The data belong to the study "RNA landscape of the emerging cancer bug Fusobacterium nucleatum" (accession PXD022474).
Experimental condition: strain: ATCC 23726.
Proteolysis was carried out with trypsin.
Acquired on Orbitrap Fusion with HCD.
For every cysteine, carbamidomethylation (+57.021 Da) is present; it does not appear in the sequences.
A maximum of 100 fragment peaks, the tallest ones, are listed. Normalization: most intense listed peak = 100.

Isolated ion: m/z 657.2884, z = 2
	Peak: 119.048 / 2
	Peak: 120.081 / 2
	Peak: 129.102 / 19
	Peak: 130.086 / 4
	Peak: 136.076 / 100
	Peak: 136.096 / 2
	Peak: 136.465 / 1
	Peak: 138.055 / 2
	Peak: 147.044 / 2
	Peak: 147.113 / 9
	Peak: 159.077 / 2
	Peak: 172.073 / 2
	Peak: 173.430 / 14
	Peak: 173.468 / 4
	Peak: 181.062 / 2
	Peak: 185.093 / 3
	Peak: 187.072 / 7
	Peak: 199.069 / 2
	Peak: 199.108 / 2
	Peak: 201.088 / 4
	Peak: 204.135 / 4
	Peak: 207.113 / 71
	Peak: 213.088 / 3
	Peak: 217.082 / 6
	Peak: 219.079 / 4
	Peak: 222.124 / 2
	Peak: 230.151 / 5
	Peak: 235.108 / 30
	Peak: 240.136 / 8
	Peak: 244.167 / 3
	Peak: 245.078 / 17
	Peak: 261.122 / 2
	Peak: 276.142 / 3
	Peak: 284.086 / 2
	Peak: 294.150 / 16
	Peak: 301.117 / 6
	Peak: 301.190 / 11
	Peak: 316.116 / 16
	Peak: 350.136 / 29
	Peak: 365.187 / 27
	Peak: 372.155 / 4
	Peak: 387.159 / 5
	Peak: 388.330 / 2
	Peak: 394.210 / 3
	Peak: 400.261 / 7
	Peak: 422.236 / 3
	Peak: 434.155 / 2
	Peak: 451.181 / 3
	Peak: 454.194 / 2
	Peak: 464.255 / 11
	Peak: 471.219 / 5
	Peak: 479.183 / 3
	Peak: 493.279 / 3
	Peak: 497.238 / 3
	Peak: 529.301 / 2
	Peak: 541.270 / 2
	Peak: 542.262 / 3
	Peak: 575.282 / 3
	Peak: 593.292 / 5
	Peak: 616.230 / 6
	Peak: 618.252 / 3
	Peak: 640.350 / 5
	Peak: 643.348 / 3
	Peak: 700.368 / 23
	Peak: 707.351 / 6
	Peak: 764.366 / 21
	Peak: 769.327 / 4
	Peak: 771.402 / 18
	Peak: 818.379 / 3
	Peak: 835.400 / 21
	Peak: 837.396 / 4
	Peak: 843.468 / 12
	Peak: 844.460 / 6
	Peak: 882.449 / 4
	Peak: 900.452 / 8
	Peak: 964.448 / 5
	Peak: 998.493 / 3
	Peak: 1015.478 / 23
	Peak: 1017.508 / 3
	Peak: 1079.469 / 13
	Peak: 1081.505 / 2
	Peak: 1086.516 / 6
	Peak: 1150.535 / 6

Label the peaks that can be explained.
y1 +K 147.113 | y2 +M(ox) 294.150 | y3 +A 365.187 | y4 +V 464.255 | y5 +E 593.292 | y6 +N 707.351 | y7 +G 764.366 | y8 +A 835.400 | y9 +E 964.448 | y10 +D 1079.469 | b2 +YA 235.108 | b3 +D 350.136 | b4 +E 479.183 | y1-H2O 129.102 | y1-NH3 130.086 | y2-CH4SO 230.151 | y3-CH4SO 301.190 | y5-CH4SO 529.301 | y5-H2O 575.282 | y6-CH4SO 643.348 | y7-CH4SO 700.368 | y8-CH4SO 771.402 | y8-NH3 818.379 | y9-CH4SO 900.452 | y10-CH4SO 1015.478 | y11-CH4SO 1086.516 | a2 207.113 | a4 451.181 | internal AD-CO 159.077 | internal GN 172.073 | internal AD 187.072 | internal EA 201.088 | internal DE-CO 217.082 | internal AM(ox) 219.079 | internal DE 245.078 | internal GNE 301.117 | internal ADE 316.116 | internal EAGN 372.155 | immonium Y 136.076

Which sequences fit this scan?
YADEAGNEVAM(ox)K - 0.99

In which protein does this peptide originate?
C-type lysozyme inhibitor domain-containing protein (HMPREF0397_2051, D5RFR6), residues 99 to 110.

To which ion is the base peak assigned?
m/z 136.076 corresponds to immonium Y, i.e. the immonium ion of tyrosine.

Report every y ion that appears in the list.
y1, y2, y3, y4, y5, y6, y7, y8, y9 and y10.